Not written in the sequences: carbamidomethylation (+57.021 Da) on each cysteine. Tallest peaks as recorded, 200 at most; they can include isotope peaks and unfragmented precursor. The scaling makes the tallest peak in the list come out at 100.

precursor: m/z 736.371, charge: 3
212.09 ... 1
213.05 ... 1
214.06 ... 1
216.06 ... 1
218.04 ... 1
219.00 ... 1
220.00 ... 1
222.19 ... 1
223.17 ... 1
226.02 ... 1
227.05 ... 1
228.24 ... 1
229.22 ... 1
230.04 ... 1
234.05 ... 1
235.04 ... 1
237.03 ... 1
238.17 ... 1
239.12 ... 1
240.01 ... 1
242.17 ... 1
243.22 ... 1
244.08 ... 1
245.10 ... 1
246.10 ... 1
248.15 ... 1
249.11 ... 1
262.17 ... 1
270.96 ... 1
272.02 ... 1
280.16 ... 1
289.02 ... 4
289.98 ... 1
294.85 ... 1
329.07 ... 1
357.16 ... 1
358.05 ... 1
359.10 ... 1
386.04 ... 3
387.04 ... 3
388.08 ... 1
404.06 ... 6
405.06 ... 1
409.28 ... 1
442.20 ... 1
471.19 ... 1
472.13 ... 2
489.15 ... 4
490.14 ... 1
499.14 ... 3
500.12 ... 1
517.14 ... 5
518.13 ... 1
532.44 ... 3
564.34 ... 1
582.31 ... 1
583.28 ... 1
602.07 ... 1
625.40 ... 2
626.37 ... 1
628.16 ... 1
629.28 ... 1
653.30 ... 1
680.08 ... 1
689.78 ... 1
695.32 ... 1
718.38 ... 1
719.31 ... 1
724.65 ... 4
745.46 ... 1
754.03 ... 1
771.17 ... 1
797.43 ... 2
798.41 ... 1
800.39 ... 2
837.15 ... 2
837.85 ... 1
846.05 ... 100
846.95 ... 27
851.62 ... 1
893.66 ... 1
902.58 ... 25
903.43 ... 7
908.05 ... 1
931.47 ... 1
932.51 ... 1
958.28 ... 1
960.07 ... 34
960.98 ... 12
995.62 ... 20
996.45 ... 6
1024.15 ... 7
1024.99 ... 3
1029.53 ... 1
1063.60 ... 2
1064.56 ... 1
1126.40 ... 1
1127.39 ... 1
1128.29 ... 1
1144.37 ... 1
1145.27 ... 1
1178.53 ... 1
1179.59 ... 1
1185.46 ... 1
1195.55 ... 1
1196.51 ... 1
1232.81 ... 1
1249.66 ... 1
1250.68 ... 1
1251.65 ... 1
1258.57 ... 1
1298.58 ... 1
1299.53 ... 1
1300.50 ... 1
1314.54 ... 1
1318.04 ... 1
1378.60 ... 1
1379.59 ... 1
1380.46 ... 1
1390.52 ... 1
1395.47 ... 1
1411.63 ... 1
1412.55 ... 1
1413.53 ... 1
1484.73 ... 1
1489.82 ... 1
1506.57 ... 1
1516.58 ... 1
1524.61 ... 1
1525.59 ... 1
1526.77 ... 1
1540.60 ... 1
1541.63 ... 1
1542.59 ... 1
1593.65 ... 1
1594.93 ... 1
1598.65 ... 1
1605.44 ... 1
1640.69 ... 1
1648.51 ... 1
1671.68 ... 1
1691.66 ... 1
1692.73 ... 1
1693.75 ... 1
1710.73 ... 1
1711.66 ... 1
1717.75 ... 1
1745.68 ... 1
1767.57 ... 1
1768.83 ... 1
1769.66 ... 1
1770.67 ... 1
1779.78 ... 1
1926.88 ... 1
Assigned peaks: y8^2 = 532.44, y14^2 = 846.05, y15^2 = 902.58, y16^2 = 960.07, y17^2 = 995.62, y18^2 = 1024.15, b3 = 289.02, b4 = 404.06, b5 = 517.14, b4-18 = 386.04, b4-17 = 387.04, b5-18 = 499.14, b4-17 isotope = 388.08, b4 isotope = 405.06, b5-18 isotope = 500.12, b5 isotope = 518.13
Putative peptide: CGADIPSQEADK[+4.0251]MFFLIEK[+4.0251] [0.99]
Modifications: a SILAC label on K12 and a SILAC label on K19
Formula: C97H143[2H]8N23O31S2
Matched intensity: 65%
Cleavages seen: 6 of 18
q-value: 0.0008
Source protein: Interferon-induced GTP-binding protein Mx2 (MX2, P20592)
Species: Homo sapiens

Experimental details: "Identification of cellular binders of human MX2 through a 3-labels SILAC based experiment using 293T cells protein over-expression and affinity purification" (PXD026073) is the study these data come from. The sample was sourced from Homo sapiens. The sample: strain: 293T; material: cell lysate; extract: streptavidin affinity purification. The protein sample was treated with trypsin for digestion. Spectrometer: LTQ Orbitrap Velos. Fragments were measured at unit resolution, so match them within 0.5 m/z.